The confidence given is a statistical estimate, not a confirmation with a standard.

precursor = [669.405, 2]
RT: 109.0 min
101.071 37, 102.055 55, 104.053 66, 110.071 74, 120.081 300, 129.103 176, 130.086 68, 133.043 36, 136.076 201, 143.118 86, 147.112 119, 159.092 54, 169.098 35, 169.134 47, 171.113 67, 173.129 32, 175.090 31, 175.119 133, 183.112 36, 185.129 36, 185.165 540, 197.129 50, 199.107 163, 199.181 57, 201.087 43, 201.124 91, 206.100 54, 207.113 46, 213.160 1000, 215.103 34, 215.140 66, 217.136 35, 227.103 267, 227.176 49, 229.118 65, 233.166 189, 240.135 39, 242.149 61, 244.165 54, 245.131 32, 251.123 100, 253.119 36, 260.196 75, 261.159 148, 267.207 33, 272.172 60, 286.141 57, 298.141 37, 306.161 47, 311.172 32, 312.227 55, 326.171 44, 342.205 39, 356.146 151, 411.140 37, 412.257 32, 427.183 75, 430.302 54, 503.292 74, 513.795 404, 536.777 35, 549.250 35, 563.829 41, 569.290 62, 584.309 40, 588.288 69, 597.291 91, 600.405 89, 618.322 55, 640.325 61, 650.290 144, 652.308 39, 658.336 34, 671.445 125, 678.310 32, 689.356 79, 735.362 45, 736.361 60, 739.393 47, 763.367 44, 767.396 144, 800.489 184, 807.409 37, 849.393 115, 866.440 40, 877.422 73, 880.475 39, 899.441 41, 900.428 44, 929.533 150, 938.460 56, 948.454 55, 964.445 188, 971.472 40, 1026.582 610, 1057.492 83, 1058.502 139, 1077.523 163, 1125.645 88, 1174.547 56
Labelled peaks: 102.055 (imm. E), 129.103 (y1-18), 130.086 (y1-17), 147.112 (y1), 185.165 (a2), 213.160 (b2), 242.149 (AGL internal), 260.196 (y2), 312.227 (b3), 326.171 (VPE internal), 356.146 (PEE internal), 427.183 (PEEA internal), 430.302 (y4), 513.795 (y10^2), 597.291 (PEEAGL internal), 600.405 (y6), 671.445 (y7), 800.489 (y8), 929.533 (y9), 1026.582 (y10), 1125.645 (y11)
First choice: IVVPEEAGLAVLK, 0.50; else LVVPEEAGLAVLK, 0.50
Measured neutral mass: 1336.795 Da

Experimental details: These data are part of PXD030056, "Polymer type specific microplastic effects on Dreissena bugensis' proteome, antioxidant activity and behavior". Species sampled: Dreissena rostriformis bugensis. Digestion protease: trypsin. Recorded on Q Exactive HF-X.